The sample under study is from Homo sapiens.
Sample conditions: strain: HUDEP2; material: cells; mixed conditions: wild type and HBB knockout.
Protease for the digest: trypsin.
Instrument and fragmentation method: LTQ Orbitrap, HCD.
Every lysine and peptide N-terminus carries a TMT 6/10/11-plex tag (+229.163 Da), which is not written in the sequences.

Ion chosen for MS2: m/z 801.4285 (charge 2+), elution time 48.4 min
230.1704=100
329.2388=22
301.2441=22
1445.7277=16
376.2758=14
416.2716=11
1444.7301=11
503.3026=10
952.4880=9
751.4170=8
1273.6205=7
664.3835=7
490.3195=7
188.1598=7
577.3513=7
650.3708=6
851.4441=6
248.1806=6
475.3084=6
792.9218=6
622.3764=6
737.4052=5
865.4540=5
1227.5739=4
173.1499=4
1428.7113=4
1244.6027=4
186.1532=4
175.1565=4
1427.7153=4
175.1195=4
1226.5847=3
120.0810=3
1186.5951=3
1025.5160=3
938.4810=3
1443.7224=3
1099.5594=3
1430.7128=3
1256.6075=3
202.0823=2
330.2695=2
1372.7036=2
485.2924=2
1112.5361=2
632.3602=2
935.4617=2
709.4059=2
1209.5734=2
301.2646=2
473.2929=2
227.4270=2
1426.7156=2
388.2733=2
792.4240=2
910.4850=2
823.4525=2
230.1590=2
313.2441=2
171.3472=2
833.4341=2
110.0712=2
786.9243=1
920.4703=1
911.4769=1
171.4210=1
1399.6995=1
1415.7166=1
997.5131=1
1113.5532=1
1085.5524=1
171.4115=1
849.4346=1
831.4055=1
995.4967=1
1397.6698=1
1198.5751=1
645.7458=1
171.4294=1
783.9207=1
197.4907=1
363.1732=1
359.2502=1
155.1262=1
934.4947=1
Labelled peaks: y1 +K = 376.2758, y2 +N = 490.3195, y3 +S = 577.3513, y4 +S = 664.3835, y5 +S = 751.4170, y6 +N = 865.4540, y7 +S = 952.4880, y8 +F = 1099.5594, y9 +S = 1186.5951, y10 +S = 1273.6205, b1 +V = 329.2388, b2 +S = 416.2716, b3 +S = 503.3026, b4 +F = 650.3708, b5 +S = 737.4052, b6 +N = 851.4441, b7 +S = 938.4810, b8 +S = 1025.5160, b9 +S = 1112.5361, b10 +N = 1226.5847, y1-NH3 = 359.2502, y2-NH3 = 473.2929, y7-NH3 = 935.4617, y10-NH3 = 1256.6075, b3-H2O = 485.2924, b4-H2O = 632.3602, b6-H2O = 833.4341, b7-H2O = 920.4703, b10-NH3 = 1209.5734, a1 = 301.2441, a2 = 388.2733, a3 = 475.3084, a4 = 622.3764, a5 = 709.4059, a6 = 823.4525, a7 = 910.4850, a8 = 997.5131, precursor-H2O++ = 792.4240, precursor-NH3++ = 792.9218, internal-SN = 202.0823, F immonium = 120.0810, whole tag = 230.1704
Suggested sequence: VSSFSNSSSNK (almost certain, 99%)
Mods: only the fixed ones | Formula: C62[13C]8H114N16[15N]2O24 | Calculated mass: 1600.8462 Da | Precursor error: -2.4 ppm | Observed mass: 1600.842 Da